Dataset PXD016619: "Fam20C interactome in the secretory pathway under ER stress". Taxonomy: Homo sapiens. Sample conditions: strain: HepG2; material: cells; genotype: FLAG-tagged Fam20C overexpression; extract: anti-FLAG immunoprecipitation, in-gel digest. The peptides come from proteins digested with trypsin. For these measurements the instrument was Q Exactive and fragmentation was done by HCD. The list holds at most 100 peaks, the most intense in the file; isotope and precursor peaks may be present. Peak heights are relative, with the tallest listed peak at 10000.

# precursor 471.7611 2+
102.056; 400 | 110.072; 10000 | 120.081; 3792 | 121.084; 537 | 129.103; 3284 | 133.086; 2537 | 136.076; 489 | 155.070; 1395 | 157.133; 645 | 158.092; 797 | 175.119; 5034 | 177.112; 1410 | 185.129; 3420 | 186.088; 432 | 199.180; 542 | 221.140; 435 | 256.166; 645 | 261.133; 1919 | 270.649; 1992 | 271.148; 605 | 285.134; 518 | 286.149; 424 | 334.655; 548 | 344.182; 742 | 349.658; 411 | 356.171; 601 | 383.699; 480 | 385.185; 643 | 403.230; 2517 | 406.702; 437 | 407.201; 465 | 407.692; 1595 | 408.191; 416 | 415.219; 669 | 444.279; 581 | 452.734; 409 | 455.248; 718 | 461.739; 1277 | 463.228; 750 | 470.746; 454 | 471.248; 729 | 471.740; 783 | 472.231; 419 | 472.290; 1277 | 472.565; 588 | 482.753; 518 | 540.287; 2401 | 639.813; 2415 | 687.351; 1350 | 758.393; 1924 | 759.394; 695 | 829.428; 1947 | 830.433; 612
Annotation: y1 +R (175.119) | y5 (687.351) | y5^2 (344.182) | y6 +A (758.393) | y7 +A (829.428) | y7^2 (415.219) | b2 +IA (185.129) | b3 +A (256.166) | b4 +F (403.230) | b5 +H (540.287) | b5^2 (270.649) | y1-17 (158.092) | y7-17^2 (406.702) | a2 (157.133) | internal FH (285.134) | internal AFH (356.171) | imm(H) (110.072) | imm(F) (120.081) | imm(F) isotope (121.084) | b5^2 isotope (271.148) | y6 isotope (759.394) | y7 isotope (830.433)
Candidate peptides:
  IAAFHLDR (confidence 0.99)
PTMs: none; Molecular formula: C43H67N13O11; Calculated mass: 941.5083 Da; Precursor mass error: -0.7 ppm; Share of listed intensity explained: 59%; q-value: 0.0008; Precursor neutral mass: 941.508 Da